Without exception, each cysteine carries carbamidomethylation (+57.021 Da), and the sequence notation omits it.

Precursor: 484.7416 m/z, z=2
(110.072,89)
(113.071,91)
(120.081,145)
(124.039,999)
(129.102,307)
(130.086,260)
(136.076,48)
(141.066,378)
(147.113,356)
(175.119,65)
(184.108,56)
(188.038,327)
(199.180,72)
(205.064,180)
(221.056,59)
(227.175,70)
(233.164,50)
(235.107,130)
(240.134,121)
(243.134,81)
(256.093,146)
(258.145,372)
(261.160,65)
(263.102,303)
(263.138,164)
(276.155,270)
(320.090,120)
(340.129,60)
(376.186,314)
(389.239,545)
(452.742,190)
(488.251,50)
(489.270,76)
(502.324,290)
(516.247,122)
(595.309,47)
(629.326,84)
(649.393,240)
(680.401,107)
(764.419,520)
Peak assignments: {"147.113": "y1 +K", "276.155": "y2 +E", "389.239": "y3 +L", "502.324": "y4 +I", "649.393": "y5 +F", "764.419": "y6 +D", "205.064": "b2 +GM[Oxidation]", "320.090": "b3 +D", "129.102": "y1-H2O", "130.086": "y1-NH3", "258.145": "y2-H2O", "141.066": "b2-CH4SO", "256.093": "b3-CH4SO", "516.247": "b5-CH4SO", "629.326": "b6-CH4SO", "452.742": "prec-CH4SO²⁺", "199.180": "IL-CO internal", "227.175": "IL internal", "233.164": "FI-CO internal", "235.107": "DF-CO internal", "243.134": "LE internal", "261.160": "FI internal", "263.102": "DF internal", "376.186": "DFI internal", "489.270": "DFIL internal", "120.081": "F immonium"}
Top candidate: GM[Oxidation]DFILEK
Chance of being right: 0.99
Modifications: oxidation on M2 | Elemental formula: C43H69N9O14S | Theoretical neutral mass: 967.4685 Da | Mass error: +0.2 ppm | Intensity explained: 71% | Order not fixed by the main ion series: G1-M2

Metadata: Organism(s): Homo sapiens. For digestion, trypsin was used. Spectra were acquired by HCD fragmentation.